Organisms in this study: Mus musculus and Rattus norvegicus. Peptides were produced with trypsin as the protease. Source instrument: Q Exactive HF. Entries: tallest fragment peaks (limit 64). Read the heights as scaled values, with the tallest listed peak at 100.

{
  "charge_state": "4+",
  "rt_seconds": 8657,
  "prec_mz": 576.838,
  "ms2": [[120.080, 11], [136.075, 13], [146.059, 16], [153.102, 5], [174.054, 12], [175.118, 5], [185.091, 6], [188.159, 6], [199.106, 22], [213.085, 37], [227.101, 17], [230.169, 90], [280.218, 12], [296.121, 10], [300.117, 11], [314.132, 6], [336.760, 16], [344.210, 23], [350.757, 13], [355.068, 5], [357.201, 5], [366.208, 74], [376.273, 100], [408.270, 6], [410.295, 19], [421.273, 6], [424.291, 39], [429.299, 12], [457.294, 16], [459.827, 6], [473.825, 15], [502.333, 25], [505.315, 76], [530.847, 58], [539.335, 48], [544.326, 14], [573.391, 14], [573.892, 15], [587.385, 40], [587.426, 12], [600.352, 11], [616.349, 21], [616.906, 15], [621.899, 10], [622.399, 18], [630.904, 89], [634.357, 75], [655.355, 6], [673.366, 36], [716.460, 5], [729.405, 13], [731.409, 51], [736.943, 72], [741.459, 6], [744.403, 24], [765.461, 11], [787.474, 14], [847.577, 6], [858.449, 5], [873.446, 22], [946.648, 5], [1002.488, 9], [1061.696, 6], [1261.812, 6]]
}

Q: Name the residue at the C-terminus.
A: Lysine (K)

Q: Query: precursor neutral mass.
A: 2303.323 Da, i.e. (m/z − 1.00728) × 4.

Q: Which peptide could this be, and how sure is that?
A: [TMT6plex]-K[TMT6plex]IFVGGLSPDTPEEK[TMT6plex]
Reliability: 99%

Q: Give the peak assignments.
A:
mz,ion
120.080,imm. F
185.091,int SP
199.106,int TP
213.085,int PD
227.101,int PE
230.169,tag ion
296.121,int PDT-H2O
300.117,int SPD
314.132,int PDT
350.757,b2²⁺
357.201,y4-H2O²⁺
366.208,y4²⁺
376.273,y1
424.291,b3²⁺
473.825,b4²⁺
502.333,b5²⁺
505.315,y2
530.847,b6²⁺
587.385,b7²⁺
587.426,b1
616.349,y3-H2O
621.899,b8-H2O²⁺
630.904,b8²⁺
634.357,y3
731.409,y4
736.943,b10²⁺
847.577,b3
946.648,b4

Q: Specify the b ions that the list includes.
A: b1, b2, b3, b4, b5, b6, b7, b8 and b10.